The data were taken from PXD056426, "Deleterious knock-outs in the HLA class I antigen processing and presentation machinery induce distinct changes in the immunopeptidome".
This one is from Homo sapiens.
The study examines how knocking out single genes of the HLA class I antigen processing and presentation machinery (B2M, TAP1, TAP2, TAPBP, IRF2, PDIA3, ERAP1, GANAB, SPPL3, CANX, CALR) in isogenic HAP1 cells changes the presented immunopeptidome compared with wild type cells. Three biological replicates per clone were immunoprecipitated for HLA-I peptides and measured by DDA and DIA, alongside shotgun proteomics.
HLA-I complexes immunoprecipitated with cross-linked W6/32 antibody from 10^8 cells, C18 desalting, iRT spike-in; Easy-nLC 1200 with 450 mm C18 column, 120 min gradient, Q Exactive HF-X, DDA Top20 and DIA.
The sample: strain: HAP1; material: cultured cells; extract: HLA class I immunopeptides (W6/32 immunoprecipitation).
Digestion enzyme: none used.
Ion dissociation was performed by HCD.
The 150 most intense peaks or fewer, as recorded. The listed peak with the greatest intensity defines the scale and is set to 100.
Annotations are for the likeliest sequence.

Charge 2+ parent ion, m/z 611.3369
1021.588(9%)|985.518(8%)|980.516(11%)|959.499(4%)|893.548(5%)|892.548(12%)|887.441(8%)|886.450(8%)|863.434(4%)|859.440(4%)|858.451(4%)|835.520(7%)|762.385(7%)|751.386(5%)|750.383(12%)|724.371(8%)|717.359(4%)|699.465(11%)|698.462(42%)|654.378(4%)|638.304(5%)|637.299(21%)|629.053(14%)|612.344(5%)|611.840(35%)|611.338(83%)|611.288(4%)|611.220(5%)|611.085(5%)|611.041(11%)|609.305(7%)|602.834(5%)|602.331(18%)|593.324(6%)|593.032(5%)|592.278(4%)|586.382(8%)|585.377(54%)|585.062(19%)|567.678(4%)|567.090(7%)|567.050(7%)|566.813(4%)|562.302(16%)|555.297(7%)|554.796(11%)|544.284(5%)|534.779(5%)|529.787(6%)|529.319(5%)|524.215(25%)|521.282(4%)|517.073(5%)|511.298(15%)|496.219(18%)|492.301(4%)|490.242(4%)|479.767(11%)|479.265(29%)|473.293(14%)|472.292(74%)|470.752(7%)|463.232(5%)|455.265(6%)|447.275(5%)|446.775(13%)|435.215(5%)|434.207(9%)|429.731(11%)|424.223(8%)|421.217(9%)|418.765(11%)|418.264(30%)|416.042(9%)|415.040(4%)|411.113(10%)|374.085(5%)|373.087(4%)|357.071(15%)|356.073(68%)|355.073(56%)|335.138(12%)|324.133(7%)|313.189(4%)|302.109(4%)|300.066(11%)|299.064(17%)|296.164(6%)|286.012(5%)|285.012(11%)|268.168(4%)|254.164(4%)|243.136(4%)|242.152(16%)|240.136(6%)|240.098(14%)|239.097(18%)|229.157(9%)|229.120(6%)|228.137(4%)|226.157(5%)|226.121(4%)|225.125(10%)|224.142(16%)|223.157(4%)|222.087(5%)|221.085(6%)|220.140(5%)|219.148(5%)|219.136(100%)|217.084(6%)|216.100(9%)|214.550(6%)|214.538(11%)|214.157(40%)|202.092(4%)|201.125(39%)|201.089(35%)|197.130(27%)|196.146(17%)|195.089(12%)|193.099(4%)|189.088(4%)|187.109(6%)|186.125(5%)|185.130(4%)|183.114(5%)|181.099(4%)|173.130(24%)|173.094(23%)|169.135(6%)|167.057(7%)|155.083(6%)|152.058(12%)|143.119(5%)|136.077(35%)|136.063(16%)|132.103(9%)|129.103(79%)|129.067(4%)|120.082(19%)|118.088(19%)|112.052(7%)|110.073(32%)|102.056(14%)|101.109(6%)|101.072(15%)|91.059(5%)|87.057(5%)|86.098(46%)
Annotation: y1 +L = 132.103; y2 +S = 219.136; y4 +PR = 472.292; y5 +I = 585.377; y6 +I = 698.462; y7 +H = 835.520; y7^2 = 418.264; y8 +G = 892.548; y8^2 = 446.775; y9 +E = 1021.588; y9^2 = 511.298; b2 +AE = 201.089; b5 +EGH = 524.215; b6 +I = 637.299; b7 +I = 750.383; b8^2 +P = 424.223; y2-H2O = 201.125; y4-NH3 = 455.265; y10-H2O^2 = 566.813; a2 = 173.094; a5 = 496.219; a6 = 609.305; parent-H2O^2 = 602.331; parent^2 = 611.338; internal EGH = 324.133; L/I immonium = 86.098; E immonium = 102.056; H immonium = 110.073; b2 isotope = 202.092; y2 isotope = 220.140; y7^2 isotope = 418.765; y8^2 isotope = 447.275; y4 isotope = 473.293; y5 isotope = 586.382; parent-H2O^2 isotope = 602.834; parent^2 isotope = 611.840; parent^2 2nd isotope = 612.344; b6 isotope = 638.304; y6 isotope = 699.465; b7 isotope = 751.386; y8 isotope = 893.548
Ranking:
  AEEGHIIPRSL (99%)
Mods: none | Elemental formula: C53H88N16O17 | Theoretical neutral mass: 1220.6513 Da | Matched intensity: 44% | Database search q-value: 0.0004 | Organism: Homo sapiens